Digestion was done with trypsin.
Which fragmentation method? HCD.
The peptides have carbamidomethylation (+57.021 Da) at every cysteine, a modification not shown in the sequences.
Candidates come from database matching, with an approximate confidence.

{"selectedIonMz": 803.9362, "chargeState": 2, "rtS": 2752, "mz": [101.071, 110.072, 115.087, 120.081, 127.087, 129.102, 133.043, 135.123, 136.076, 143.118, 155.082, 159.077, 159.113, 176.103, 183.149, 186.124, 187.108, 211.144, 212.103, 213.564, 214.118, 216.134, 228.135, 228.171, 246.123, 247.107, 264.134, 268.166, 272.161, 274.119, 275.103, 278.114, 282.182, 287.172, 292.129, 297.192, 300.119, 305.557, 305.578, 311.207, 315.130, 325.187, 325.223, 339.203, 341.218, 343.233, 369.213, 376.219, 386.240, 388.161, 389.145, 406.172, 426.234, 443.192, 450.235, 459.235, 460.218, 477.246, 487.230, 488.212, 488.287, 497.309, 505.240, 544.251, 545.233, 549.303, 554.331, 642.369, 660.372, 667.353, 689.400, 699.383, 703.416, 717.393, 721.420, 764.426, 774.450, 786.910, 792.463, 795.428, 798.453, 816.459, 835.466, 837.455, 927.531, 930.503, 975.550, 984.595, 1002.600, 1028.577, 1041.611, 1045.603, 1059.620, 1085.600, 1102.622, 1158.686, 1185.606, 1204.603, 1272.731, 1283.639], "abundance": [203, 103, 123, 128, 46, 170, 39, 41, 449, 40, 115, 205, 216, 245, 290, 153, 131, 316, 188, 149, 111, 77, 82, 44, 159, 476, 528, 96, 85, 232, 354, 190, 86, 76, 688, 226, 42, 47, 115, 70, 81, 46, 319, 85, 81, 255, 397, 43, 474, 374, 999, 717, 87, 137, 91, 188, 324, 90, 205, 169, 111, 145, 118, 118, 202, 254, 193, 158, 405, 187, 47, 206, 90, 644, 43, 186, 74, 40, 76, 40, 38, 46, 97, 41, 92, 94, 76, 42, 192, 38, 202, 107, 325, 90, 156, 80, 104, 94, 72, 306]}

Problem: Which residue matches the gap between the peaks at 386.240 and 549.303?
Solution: The residue matching the gap of 163.063 is tyrosine (Y), residue mass 163.063.

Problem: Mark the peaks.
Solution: 176.10 -> y1; 386.24 -> y3; 549.30 -> y4; 764.43 -> y6; 835.47 -> y7; 1045.60 -> y9; 1102.62 -> y10; 292.13 -> b2; 406.17 -> b3; 505.24 -> b4; 159.08 -> y1-17; 272.16 -> y2-17; 369.21 -> y3-17; 660.37 -> y5-17; 1028.58 -> y9-17; 1085.60 -> y10-17; 274.12 -> b2-18; 275.10 -> b2-17; 388.16 -> b3-18; 389.15 -> b3-17; 487.23 -> b4-18; 488.21 -> b4-17; 544.25 -> b5-18; 545.23 -> b5-17; 1204.60 -> b11-17; 101.07 -> a1; 264.13 -> a2; 477.25 -> a4; 127.09 -> int GP-28; 155.08 -> int GP; 183.15 -> int PL-28; 186.12 -> int NV-28; 211.14 -> int PL; 214.12 -> int NV; 216.13 -> int SK; 268.17 -> int GPL; 278.11 -> int YN; 282.18 -> int PLA; 287.17 -> int ASK; 339.20 -> int GPLA; 450.24 -> int ASKY; 497.31 -> int PLASK; 136.08 -> Imm-Y

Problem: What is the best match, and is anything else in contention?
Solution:
* QYNVGPLASKYPLR[Deamidated] [very likely]

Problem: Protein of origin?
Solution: Fibronectin (Fn1, P11276), residues 1040 to 1053.

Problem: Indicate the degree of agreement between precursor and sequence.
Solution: By calculation the m/z is 803.9330, which means an error of +4.0 ppm.

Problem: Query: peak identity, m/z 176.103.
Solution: The signal at m/z 176.103 corresponds to y1, namely the last residue (R), charge 1+.